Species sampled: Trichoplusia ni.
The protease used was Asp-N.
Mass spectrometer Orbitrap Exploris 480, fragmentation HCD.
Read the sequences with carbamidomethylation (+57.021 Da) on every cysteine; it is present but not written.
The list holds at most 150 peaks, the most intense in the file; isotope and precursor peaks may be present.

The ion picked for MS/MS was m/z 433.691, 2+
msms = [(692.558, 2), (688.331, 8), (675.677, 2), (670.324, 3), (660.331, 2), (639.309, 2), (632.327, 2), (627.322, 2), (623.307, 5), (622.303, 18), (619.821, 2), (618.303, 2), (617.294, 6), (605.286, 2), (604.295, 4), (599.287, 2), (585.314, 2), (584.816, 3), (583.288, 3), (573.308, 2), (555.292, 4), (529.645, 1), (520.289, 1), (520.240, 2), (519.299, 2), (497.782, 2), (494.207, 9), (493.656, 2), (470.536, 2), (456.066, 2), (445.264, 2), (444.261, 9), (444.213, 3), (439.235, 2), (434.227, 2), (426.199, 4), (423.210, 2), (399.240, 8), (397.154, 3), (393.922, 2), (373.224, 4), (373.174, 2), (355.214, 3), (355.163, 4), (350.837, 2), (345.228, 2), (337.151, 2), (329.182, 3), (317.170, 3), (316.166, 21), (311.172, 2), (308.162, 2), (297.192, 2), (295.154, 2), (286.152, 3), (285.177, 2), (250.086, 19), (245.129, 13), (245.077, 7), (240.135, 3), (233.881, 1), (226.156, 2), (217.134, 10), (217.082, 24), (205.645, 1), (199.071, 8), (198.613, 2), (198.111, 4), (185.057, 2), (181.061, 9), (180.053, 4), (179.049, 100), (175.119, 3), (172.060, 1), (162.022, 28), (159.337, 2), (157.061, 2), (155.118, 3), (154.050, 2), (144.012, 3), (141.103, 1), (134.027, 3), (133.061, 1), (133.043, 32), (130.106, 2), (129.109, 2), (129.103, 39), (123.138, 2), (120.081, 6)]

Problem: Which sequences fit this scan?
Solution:
#1 DEKPFAC - near certain, 99%

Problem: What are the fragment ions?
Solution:
  179.049 y1
  250.086 y2
  397.154 y3
  494.207 y4
  622.303 y5
  245.077 b2
  373.174 b3
  617.294 b5
  688.331 b6
  355.163 b3-H2O
  599.287 b5-H2O
  670.324 b6-H2O
  217.082 a2
  217.134 PF-CO internal
  226.156 KP internal
  245.129 PF internal
  316.166 PFA internal
  373.224 KPF internal
  444.261 KPFA internal
  120.081 F immonium
  133.043 C(cam) immonium
  180.053 y1 13C
  317.170 PFA internal 13C
  445.264 KPFA internal 13C
  618.303 b5 13C
  623.307 y5 13C